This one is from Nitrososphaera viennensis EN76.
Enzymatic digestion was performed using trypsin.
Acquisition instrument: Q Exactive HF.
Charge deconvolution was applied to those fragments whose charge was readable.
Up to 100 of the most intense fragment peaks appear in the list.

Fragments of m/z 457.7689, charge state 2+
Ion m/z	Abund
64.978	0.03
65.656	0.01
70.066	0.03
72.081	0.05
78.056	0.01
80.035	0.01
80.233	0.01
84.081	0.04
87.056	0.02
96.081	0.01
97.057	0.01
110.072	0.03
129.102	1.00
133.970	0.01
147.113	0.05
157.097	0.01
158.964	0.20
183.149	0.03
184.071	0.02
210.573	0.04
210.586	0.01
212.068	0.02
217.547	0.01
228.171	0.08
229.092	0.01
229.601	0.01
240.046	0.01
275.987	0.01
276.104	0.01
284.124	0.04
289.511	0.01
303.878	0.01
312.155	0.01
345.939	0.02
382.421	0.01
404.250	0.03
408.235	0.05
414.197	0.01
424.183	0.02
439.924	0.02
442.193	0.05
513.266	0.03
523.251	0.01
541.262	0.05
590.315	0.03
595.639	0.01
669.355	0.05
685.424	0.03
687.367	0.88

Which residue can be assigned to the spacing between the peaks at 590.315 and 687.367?
Spacing 97.052 -> proline (P), residue mass 97.053.

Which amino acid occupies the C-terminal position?
Lysine (K).

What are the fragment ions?
147.11 y1 +K
404.25 y4 +SAV
590.32 y6 +GE
687.37 y7 +P
408.24 y8++ +K
228.17 b2 +VK
669.36 b7
129.10 y1-H2O
284.12 int. PGE
442.19 int. PGESA
541.26 int. PGESAV
70.07 immonium P
72.08 immonium V
84.08 immonium K-NH3

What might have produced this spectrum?
VKPGESAVK (almost certain)

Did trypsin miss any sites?
No, none.

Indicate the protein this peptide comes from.
Uncharacterized protein (NVIE_007700, A0A060HE98), residues 46 to 54.